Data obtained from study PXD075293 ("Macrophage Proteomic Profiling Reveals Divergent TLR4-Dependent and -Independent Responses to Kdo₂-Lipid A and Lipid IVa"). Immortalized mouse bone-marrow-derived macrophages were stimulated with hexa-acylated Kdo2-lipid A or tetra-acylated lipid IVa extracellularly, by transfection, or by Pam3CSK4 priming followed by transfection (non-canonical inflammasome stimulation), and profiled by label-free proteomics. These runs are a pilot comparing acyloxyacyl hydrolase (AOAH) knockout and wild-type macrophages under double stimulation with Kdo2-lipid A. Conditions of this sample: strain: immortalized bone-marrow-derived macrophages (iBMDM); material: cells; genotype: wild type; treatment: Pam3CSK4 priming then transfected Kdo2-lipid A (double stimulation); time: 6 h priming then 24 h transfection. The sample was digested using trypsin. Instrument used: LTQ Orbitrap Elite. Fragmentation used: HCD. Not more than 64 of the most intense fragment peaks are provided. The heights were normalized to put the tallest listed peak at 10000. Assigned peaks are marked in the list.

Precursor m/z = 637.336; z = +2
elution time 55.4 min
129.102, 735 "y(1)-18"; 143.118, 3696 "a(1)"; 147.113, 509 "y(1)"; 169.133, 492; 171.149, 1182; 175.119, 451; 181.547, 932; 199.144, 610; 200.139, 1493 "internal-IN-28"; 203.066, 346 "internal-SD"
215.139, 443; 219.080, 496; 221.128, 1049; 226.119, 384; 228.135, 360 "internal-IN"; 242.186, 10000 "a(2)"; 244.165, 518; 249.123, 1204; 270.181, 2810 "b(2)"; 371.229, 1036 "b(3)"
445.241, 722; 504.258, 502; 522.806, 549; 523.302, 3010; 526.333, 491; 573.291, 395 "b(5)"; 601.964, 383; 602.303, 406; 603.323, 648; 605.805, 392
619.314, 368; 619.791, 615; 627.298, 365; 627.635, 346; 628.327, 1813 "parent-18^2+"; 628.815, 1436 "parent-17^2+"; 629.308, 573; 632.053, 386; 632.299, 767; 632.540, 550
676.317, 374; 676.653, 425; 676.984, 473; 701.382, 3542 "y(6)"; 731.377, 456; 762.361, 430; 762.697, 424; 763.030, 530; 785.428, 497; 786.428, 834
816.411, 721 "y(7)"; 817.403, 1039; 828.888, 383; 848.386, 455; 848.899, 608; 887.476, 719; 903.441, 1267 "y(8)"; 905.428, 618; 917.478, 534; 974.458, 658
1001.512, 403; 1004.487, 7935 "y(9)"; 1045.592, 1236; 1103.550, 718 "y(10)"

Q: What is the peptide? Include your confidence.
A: (cam)-LVTSDPEINTK - highly likely

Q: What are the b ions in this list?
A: b2, b3 and b5.

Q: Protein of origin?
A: Nuclear migration protein nudC (Nudc, O35685), residues 258 to 268.